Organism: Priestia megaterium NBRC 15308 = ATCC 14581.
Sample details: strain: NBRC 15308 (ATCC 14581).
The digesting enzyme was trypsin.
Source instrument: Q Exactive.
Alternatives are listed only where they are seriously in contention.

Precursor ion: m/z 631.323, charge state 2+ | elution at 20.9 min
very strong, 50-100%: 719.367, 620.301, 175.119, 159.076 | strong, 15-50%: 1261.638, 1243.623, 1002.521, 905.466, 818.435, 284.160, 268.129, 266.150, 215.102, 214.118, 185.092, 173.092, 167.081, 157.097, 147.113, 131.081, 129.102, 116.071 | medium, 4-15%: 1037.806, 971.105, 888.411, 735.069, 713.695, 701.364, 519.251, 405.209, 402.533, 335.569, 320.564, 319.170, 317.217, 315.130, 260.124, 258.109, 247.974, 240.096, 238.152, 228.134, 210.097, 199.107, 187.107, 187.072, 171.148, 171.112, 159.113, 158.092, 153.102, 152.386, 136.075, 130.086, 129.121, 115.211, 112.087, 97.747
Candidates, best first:
1. SATPSVVTNTER | confident, 99%
Chemical formula: C51H88N16O21
Bond coverage: 9 of 11
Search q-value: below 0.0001
Species: Priestia megaterium
Residues whose order the peaks leave open: S1-A2, T10-E11
Fragment annotation: 112.087 = immonium R-NH3, 131.081 = a2, 157.097 = int(PS-CO), 158.092 = y1-NH3, 159.076 = b2, 159.113 = int(SV-CO), 167.081 = int(PS-H2O), 171.112 = int(TP-CO), 173.092 = int(AT), 175.119 = y1, 185.092 = int(PS), 187.107 = int(SV), 199.107 = int(TP), 260.124 = b3, 266.150 = int(PSV-H2O), 284.160 = int(PSV), 405.209 = y3, 519.251 = y4, 620.301 = y5, 719.367 = y6, 818.435 = y7, 905.466 = y8, 1002.521 = y9, 1261.638 = parent